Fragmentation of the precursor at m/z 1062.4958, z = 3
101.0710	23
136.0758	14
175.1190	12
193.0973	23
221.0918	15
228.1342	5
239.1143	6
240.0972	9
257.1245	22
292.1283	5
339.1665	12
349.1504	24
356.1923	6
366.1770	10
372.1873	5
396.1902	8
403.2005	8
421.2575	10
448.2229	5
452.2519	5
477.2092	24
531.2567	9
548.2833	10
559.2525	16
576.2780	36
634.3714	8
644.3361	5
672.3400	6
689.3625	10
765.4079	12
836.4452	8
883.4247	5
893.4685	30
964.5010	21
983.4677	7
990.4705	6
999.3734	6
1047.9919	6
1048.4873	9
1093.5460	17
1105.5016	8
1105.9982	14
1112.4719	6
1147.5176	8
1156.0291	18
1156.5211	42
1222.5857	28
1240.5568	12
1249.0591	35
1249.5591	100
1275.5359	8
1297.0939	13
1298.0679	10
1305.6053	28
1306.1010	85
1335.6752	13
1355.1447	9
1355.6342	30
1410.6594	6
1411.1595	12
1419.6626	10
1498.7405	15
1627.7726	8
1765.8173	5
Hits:
1. GYQQVIWTDDNTHEYIEEAGAMNVFVR	very high
Molecular formula: C141H205N37O46S
Monoisotopic mass: 3184.4560 Da
Matched intensity: 75%
Bonds covered: 21 of 26
Protein's organism: Cellulophaga lytica
Precursor neutral mass: 3184.466 Da
Order not fixed by the main ion series: G1-Y2, N11-H13, N23-V24, F25-V26
Assigned peaks: 1249.56 y(21)++ 13C | 1156.52 y(20)++ 13C | 576.28 b(5) | 1249.06 y(21)++ | 893.47 y(8) | 1222.59 y(11) | 1305.61 y(22)++ | 477.21 b(4) | 349.15 b(3) | 193.10 a(2) | 101.07 Imm-Q | 257.12 int. QQ | 964.50 y(9) | 1156.03 y(20)++ | 1093.55 y(10) | 559.25 b(5)-NH3 | 221.09 b(2) | 1498.74 y(13) | 1106.00 y(19)++ 13C | 136.08 Imm-Y | 1335.68 y(12) | 1297.09 y(22)-NH3++ | 1240.56 y(21)-NH3++ | 765.41 y(6) | 1411.16 y(24)-NH3++ 13C | 175.12 y(1) | 548.28 a(5) | 689.36 b(6) | 421.26 y(3) | 1048.49 y(18)++ 13C | 1355.14 y(23)++ | 1147.52 y(20)-NH3++ | 836.45 y(7) | 634.37 y(5) | 1627.77 y(14) | 1105.50 y(19)++ | 356.19 int. QQV | 1410.66 y(24)-NH3++ | 239.11 int. TH | 990.47 y(17)++ | 672.34 b(6)-NH3 | 1047.99 y(18)++ | 292.13 int. YQ | 228.13 int. QV

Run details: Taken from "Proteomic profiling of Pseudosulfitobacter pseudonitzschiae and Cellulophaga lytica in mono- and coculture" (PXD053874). Species listed for the study: Cellulophaga lytica and Pseudosulfitobacter pseudonitzschiae. Recorded for this sample: material: cells from agar colonies; medium: RMAR agar (1.2% agar). Cleavage enzyme: trypsin. Fragment spectra were generated by HCD and measured on Orbitrap Exploris 480.